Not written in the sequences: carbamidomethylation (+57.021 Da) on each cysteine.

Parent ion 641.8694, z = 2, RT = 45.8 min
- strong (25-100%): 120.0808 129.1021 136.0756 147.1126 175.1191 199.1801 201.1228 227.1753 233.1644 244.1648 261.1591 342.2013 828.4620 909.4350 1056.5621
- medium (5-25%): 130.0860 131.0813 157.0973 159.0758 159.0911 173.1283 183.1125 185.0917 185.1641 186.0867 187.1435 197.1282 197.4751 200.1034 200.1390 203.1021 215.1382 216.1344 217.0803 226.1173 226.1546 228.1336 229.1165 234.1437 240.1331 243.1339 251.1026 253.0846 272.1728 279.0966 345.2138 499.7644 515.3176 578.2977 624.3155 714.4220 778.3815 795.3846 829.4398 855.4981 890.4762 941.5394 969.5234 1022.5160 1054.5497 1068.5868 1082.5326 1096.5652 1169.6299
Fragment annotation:
  129.1021 y1-H2O
  130.0860 y1-NH3
  147.1126 y1
  199.1801 a2
  226.1546 y2-H2O
  227.1753 b2
  244.1648 y2
  342.2013 b3
  345.2138 y3
  515.3176 y5
  828.4620 y8
  941.5394 y9
  1056.5621 y10
Interpretation: ILDLNAQGLTPK, 0.99
Molecular formula: C57H99N15O18
Theoretical neutral mass: 1281.7293 Da
Intensity explained: 40%
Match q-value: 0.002
Order not fixed by the main ion series: N5-Q7, G8-L9

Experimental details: The digestion used trypsin. Precursors were fragmented using HCD.